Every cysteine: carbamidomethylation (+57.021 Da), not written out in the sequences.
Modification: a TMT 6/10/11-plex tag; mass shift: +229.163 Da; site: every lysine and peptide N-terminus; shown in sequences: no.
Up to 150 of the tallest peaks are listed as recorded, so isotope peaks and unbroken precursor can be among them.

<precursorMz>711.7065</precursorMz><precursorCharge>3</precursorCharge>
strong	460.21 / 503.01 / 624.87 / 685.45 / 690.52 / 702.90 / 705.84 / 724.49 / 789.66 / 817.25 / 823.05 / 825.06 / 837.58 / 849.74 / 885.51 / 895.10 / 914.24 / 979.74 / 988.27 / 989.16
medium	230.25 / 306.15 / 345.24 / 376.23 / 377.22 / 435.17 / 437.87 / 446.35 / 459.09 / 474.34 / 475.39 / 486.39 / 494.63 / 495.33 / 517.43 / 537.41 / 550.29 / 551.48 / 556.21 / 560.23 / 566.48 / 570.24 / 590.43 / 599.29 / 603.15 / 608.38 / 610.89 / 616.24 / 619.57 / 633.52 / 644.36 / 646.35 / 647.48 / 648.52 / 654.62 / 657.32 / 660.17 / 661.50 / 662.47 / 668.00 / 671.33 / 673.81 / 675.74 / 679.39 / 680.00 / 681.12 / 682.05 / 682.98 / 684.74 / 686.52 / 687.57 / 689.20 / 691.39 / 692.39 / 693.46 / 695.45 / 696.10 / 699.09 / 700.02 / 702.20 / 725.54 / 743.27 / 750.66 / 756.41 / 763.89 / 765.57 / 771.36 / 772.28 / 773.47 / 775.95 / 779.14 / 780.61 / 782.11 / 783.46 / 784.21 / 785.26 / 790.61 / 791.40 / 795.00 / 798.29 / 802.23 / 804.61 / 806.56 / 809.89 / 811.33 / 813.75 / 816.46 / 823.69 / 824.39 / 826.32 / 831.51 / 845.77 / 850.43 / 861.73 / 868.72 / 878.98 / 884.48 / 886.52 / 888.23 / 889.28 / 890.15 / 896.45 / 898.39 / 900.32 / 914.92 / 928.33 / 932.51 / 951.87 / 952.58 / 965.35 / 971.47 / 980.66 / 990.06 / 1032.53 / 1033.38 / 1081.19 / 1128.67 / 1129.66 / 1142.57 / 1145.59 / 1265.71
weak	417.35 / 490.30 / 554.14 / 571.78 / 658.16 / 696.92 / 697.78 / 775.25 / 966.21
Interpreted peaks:
- 556.21: y4
- 771.36: y6 +SQ
- 885.51: y7 +N
- 1032.53: y8 +F
- 1145.59: y9 +L
- 837.58: y12^2+ +KGN
- 895.10: y13^2+ +D
- 345.24: b1 +D
- 460.21: b2 +D
- 817.25: b3 +K
- 988.27: b5 +GN
- 494.63: b5^2+
- 551.48: b6^2+ +L
- 624.87: b7^2+ +F
- 682.05: b8^2+ +N
- 789.66: b10^2+ +SQ
- 825.06: b11^2+ +A
- 898.39: b12^2+ +F
- 979.74: b13^2+ +Y
- 705.84: parent-H2O^3+
- 772.28: y6 iso1
- 886.52: y7 iso1
- 1033.38: y8 iso1
Peptide call: DDKGNLFNSQAFYR
Certainty: very strong
Lower-ranked matches: -
Mods: only the fixed ones
Matched intensity: 31%
Taxon: Rattus norvegicus
Observed mass: 2132.098 Da

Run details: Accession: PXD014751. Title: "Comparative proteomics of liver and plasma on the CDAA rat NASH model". This sample is of Rattus norvegicus origin. Recorded for this sample: strain: Han Wistar (RjHan:WI); time: 12 weeks on diet; diet: CDAA and CSAA animals mixed in one TMT plex. Cleaved with trypsin. Recorded with CID fragmentation (instrument: Orbitrap Fusion Lumos). Expect fragment mass errors of up to 0.5 m/z.